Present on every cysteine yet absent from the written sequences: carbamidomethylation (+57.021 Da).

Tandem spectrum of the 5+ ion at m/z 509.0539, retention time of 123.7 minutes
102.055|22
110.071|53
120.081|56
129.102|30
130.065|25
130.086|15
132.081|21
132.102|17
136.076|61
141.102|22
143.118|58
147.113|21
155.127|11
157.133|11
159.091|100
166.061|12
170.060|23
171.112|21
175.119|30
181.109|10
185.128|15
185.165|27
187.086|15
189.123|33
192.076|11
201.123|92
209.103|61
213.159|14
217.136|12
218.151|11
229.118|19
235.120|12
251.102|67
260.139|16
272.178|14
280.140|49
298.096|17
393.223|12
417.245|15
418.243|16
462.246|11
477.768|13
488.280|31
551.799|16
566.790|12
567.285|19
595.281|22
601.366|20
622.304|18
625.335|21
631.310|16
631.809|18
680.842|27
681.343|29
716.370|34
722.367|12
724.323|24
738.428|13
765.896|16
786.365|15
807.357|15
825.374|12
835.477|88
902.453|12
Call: AHALSDETWGLVECHPHLALER
Est. probability: 99%
Theoretical neutral mass: 2540.2230 Da | Matched intensity: 64% | Cleavages seen: 16 of 21 | Protein: Growth factor receptor-bound protein 7 (GRB7, Q14451) | Observed mass: 2540.233 Da | Stretches of unproven order: A1-H2, S5-D6, G10-L11, C14-H15, L20-E21
Peak annotations: 159.091 immonium W | 201.123 internal LS | 835.477 y7 | 209.103 b2 | 143.118 internal GL-CO | 110.071 immonium H | 280.140 b3 | 488.280 y4 | 175.119 y1 | 681.343 y11^2+ isotope | 680.842 y11^2+ | 185.165 internal LV-CO | 724.323 b7 | 102.055 immonium E | 595.281 b6 | 171.112 internal GL | 601.366 y5 | 229.118 internal VE | 567.285 a6 | 631.809 b12-H2O^2+ | 622.304 y10-H2O^2+ | 298.096 internal CH | 765.896 y13^2+ | 418.243 y7^2+ | 631.310 y10^2+ | 185.128 internal AL | 807.357 b8-H2O | 417.245 y3 | 213.159 internal LV | 477.768 y8-H2O^2+ | 738.428 y6 | 825.374 b8 | 235.120 internal HP | 393.223 b4 | 566.790 y9^2+ | 462.246 b5-H2O | 157.133 internal AL-CO | 181.109 a2

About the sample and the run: Sample origin: Homo sapiens. Sample details: material: breast tumour tissue (FFPE) spiked with super-SILAC mix. The proteins underwent trypsin digestion. Fragmentation by HCD.